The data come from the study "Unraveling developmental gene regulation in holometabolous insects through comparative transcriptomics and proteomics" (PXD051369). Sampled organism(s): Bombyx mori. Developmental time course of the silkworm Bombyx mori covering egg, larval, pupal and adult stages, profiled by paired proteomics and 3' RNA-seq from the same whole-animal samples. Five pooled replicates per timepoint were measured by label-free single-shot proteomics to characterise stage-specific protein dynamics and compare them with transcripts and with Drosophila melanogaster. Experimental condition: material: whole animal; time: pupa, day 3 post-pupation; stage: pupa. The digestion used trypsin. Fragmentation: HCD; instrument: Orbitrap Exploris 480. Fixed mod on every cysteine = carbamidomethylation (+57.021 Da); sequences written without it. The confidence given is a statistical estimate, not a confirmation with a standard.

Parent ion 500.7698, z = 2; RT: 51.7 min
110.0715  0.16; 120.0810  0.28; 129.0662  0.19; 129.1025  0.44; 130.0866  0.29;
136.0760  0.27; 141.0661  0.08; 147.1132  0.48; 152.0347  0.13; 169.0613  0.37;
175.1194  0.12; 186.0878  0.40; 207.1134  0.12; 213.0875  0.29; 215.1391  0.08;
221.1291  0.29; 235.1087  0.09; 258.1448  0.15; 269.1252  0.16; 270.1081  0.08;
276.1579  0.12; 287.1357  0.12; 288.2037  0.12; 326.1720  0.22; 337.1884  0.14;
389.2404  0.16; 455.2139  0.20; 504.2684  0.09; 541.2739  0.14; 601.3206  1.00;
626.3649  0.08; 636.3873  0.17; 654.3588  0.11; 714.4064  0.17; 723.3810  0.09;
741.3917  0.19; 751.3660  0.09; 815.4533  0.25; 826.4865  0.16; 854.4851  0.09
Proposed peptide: GQTLPDIEK - almost certain, 99%
Formula: C43H73N11O16
Mass error: +1.4 ppm
Explained intensity: 62%
Cleavages seen: 7 of 8
Order not shown by the fragments: G1-Q2
Fragment annotation: 147.1132 y(1); 276.1579 y(2); 389.2404 y(3); 504.2684 y(4); 601.3206 y(5); 714.4064 y(6); 815.4533 y(7); 186.0878 b(2); 287.1357 b(3); 129.1025 y(1)-H2O; 130.0866 y(1)-NH3; 258.1448 y(2)-H2O; 169.0613 b(2)-NH3; 269.1252 b(3)-H2O; 270.1081 b(3)-NH3; 213.0875 int. PD; 215.1391 int. TL; 326.1720 int. LPD; 455.2139 int. PDIE